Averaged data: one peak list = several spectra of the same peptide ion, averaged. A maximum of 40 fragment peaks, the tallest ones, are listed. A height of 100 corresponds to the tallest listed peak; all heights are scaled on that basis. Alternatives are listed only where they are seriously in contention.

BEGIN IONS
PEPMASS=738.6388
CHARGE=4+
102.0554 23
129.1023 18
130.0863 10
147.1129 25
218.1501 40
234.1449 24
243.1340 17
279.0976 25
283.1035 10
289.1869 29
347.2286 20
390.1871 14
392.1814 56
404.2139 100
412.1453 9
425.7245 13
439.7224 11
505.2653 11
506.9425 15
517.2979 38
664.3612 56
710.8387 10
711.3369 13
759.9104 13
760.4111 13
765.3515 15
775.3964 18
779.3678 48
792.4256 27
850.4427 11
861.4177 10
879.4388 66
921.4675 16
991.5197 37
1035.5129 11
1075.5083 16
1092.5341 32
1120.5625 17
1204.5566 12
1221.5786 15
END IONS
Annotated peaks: 102.0554: immonium E, 129.1023: y1-18, 130.0863: y1-17, 147.1129: y1, 218.1501: y2, 243.1340: internal LE, 289.1869: y3, 404.2139: y4, 506.9425: b13^3, 517.2979: y5, 664.3612: y6, 759.9104: b13^2, 760.4111: b13^2 isotope, 775.3964: y7-17, 792.4256: y7, 879.4388: y16-18^2, 921.4675: y8, 1035.5129: y9, 1075.5083: y10-17, 1092.5341: y10, 1204.5566: y11-17, 1221.5786: y11
Suggested sequence: SRIQVRLGEHNIDVLEGNEQFIN[Deamidated]AAK
Reliability: 0.90
PTMs: deamidation on N23
Matched intensity: 63%
Bonds covered: 12 of 25
Stretches of unproven order: S1-D13, V14-L15

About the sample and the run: Organism of origin: Escherichia coli. Fragmentation by HCD.